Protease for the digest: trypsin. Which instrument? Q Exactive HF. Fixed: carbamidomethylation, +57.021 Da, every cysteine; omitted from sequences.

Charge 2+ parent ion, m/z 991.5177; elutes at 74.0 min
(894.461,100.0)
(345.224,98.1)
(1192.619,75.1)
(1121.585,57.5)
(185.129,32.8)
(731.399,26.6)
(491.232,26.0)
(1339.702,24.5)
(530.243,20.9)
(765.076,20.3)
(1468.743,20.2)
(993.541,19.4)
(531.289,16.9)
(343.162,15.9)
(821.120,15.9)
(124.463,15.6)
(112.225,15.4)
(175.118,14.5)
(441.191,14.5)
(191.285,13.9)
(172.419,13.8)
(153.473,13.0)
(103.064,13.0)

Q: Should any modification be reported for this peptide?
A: None to report.

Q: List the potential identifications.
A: IALSEEFAQVYSLADGIR [near certain]

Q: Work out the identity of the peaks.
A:
mz,ion
175.118,y1+
185.129,b2+
345.224,y3+
531.289,y5+
731.399,y7+
894.461,y8+
993.541,y9+
1121.585,y10+
1192.619,y11+
1339.702,y12+
1468.743,y13+

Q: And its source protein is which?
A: Zinc finger ZZ-type and EF-hand domain-containing protein 1 (ZZEF1, O43149), residues 1365 to 1382.

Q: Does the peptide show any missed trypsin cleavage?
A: Zero.